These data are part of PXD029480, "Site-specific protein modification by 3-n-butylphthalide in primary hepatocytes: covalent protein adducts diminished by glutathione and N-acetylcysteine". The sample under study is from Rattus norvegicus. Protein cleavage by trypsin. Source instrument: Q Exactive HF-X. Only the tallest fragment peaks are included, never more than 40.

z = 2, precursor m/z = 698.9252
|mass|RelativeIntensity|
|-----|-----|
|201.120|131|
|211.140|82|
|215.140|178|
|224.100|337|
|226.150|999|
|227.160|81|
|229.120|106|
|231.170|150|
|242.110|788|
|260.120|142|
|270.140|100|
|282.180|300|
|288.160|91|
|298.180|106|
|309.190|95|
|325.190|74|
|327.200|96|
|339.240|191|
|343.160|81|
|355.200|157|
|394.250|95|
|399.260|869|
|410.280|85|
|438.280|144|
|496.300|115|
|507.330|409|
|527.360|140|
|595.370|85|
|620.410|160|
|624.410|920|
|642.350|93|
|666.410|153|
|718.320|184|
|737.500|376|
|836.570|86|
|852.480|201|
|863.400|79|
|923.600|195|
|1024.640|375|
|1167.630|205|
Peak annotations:
231.170  y2
399.260  y4
527.360  y5
624.410  y6
737.500  y7
836.570  y8
923.600  y9
1024.640  y10
260.120  b3
242.110  b3-H2O
355.200  b4-H2O
642.350  b7-H2O
852.480  b9-H2O
215.140  int(TI)
282.180  int(PAL)
339.240  int(LPK)
410.280  int(KPAL)
507.330  int(PKPAL)
Sequence: GTTITSVLPKPALV
Estimated probability: 0.99
Modifications: none
Formula: C64H113N15O19
Calculated mass: 1395.8337 Da
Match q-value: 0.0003
Neutral mass: 1395.836 Da
Specificity: one end was not made by the enzyme